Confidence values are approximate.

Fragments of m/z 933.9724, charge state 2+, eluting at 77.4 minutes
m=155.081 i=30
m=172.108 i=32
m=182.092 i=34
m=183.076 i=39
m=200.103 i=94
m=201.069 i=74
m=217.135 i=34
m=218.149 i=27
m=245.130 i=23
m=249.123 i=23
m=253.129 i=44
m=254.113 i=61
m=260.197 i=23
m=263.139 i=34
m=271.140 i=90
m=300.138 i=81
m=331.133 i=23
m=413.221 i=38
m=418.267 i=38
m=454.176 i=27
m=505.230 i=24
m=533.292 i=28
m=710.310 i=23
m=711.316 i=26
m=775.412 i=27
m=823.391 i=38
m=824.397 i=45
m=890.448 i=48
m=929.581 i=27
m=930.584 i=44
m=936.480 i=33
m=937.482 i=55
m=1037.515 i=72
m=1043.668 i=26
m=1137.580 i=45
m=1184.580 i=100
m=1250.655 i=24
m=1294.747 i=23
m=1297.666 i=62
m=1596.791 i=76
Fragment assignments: 218.149 = y2, 418.267 = y4, 533.292 = y5, 775.412 = y7, 890.448 = y8, 1037.515 = y9, 1184.580 = y10, 1297.666 = y11, 1596.791 = y14, 200.103 = b2, 271.140 = b3, 182.092 = b2-18, 183.076 = b2-17, 253.129 = b3-18, 254.113 = b3-17, 454.176 = b5-17, 172.108 = a2, 201.069 = int(PC), 300.138 = int(PCV), 413.221 = int(PCVL), 505.230 = int(FDEL)
Rank 1: QAAPCVLFFDELDSIAK 99%
Modified residues: none
Explained intensity: 65%
Cleavages seen: 10 of 16
Protein match: Transitional endoplasmic reticulum ATPase (LOC113934257, A0A6J2EUU9)
Protein positions: 568-584
Protein's organism: Zalophus californianus
Order not shown by the fragments: Q1-A2, P4-V6, E11-L12, S14-I15, A16-K17

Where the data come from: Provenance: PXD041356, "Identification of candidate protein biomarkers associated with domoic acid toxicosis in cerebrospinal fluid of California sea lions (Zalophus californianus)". The origin of the sample is Zalophus californianus. Post-mortem CSF (100 µg protein) lysed in SDS/TEAB, reduced with DTT, alkylated with chloroacetamide, S-Trap trypsin digestion, C18 cleanup; nano-LC C18 65 min gradient on Orbitrap Fusion Lumos, positive mode, DDA with HCD. Peptides were generated by digestion with trypsin. Instrument: Orbitrap Fusion Lumos.